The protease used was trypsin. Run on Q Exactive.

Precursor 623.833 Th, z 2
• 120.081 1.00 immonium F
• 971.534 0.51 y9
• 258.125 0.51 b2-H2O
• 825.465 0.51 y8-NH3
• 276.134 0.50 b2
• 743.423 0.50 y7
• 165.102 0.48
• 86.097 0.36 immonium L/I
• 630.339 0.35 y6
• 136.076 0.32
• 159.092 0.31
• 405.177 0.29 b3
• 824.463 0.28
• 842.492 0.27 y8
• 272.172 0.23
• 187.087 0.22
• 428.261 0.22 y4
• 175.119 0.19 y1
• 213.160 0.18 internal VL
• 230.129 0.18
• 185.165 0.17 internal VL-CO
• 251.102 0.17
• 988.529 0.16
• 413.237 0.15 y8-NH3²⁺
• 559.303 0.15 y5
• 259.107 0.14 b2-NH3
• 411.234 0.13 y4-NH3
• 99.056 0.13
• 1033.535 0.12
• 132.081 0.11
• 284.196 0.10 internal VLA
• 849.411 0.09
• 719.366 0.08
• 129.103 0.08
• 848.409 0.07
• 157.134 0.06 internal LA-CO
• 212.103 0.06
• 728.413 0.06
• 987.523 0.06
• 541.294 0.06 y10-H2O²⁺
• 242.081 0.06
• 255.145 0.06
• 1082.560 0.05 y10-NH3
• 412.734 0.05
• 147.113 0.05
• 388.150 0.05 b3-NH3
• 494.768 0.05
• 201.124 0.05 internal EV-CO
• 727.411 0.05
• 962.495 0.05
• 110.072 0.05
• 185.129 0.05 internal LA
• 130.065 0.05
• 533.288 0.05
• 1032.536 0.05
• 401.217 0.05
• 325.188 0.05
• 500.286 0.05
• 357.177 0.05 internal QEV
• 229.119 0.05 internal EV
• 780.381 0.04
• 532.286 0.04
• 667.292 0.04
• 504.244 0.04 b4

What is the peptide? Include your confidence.
FQEVLAMPGVR, confident